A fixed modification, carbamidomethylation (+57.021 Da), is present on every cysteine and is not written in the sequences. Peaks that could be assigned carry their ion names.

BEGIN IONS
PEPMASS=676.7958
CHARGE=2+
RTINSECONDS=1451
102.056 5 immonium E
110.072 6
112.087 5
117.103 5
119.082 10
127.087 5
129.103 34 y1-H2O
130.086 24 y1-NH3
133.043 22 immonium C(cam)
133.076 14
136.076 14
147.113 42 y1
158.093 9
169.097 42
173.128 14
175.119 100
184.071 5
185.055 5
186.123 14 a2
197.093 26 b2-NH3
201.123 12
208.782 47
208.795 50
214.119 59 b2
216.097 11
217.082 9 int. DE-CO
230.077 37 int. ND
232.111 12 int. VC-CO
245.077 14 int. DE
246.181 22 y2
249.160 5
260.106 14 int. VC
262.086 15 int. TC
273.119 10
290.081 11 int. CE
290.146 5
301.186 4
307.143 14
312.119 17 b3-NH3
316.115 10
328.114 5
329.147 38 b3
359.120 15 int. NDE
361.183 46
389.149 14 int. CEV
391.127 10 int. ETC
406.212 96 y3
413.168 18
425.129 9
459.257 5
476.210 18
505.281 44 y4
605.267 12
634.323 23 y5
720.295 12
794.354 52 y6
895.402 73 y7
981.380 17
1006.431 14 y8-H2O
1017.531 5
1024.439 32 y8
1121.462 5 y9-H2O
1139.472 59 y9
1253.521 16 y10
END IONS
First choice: VNDETCEVCVK, probability 99%
Calculated mass: 1351.5748 Da; Mass error: +1.7 ppm; Intensity explained: 61%; Measured neutral mass: 1351.577 Da

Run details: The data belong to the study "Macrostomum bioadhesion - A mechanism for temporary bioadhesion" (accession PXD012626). The material is from Macrostomum lignano. The sample: strain: DV1; material: tail tissue; extract: deglycosylated. Digestion protease: trypsin. Fragmentation: HCD; instrument: Q Exactive.